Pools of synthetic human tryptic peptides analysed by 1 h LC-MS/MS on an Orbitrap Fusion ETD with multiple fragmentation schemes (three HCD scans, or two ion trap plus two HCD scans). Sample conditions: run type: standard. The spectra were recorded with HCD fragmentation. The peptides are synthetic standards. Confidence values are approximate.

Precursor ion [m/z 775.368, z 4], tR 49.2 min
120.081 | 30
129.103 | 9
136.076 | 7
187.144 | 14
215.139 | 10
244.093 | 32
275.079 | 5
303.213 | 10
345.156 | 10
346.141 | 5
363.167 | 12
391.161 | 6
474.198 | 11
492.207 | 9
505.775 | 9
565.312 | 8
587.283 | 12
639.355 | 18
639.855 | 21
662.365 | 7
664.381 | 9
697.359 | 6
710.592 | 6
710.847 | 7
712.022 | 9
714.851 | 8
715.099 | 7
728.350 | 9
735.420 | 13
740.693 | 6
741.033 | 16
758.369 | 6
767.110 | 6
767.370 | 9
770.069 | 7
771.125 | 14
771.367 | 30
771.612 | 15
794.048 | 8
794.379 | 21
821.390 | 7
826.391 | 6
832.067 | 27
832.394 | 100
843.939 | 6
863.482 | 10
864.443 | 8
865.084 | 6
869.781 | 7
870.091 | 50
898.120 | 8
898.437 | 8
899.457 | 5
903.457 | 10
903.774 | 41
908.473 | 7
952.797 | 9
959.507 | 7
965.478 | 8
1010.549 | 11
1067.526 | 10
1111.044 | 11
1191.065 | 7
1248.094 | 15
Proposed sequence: GDAFTINC(+57.02)SGFDQHGVDPAVFQAVFDRK
ID confidence: 90%
Formula: C137H200N38O43S; Monoisotopic mass: 3097.4352 Da; Explained intensity: 35%; Backbone bonds with an ion: 13 of 27; Order taken from the database: G1-A3, S9-D17, P18-V20, F25-D26, R27-K28
Explained peaks:
* 303.213 = y2
* 565.312 = y4
* 664.381 = y5
* 735.420 = y6
* 863.482 = y7
* 1010.549 = y8
* 505.775 = y8++
* 639.355 = y11++
* 740.693 = y20+++
* 794.048 = y21+++
* 832.067 = y22+++
* 244.093 = b3
* 391.161 = b4
* 492.207 = b5
* 129.103 = y1-H2O
* 474.198 = b5-H2O
* 587.283 = b6-H2O
* 363.167 = a4
* 120.081 = imm F
* 639.855 = y11++ isotope
* 794.379 = y21+++ isotope